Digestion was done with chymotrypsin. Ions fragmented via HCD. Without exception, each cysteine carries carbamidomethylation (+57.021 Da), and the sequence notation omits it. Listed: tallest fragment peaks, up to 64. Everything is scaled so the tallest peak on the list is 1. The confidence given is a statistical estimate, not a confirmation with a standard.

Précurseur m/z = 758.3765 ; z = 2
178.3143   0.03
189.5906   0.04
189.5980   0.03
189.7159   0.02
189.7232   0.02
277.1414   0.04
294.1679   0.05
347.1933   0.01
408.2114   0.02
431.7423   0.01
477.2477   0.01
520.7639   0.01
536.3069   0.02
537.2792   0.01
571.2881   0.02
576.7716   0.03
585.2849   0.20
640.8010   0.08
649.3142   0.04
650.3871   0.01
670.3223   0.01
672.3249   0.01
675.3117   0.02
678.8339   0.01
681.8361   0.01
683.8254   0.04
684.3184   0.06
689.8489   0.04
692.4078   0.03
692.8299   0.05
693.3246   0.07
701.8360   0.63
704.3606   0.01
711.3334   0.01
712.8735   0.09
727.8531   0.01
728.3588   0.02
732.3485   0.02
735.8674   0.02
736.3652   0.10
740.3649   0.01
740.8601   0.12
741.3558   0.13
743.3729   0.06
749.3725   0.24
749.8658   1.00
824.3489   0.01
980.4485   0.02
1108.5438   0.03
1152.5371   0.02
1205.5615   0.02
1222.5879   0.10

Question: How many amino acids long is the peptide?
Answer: Its length is 12 residues.

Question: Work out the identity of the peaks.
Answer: [(347.1933, "y3 +QSL"), (824.3489, "y7"), (980.4485, "y8 +R"), (1108.5438, "y9 +K"), (1222.5879, "y10 +N"), (689.8489, "y11++ +R"), (294.1679, "b2 +HR"), (408.2114, "b3 +N"), (536.3069, "b4 +K"), (692.4078, "b5 +R"), (477.2477, "b7++ +TC"), (520.7639, "b8++ +S"), (585.2849, "b9++ +E"), (649.3142, "b10++ +Q"), (692.8299, "b11++ +S"), (1205.5615, "y10-NH3"), (277.1414, "b2-NH3"), (1152.5371, "b9-NH3"), (576.7716, "b9-NH3++"), (640.8010, "b10-NH3++"), (683.8254, "b11-H2O++"), (684.3184, "b11-NH3++"), (749.3725, "precursor-H2O++"), (749.8658, "precursor-NH3++")]

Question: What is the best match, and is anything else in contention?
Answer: HRNKRTCSEQSL (almost certain, 99%)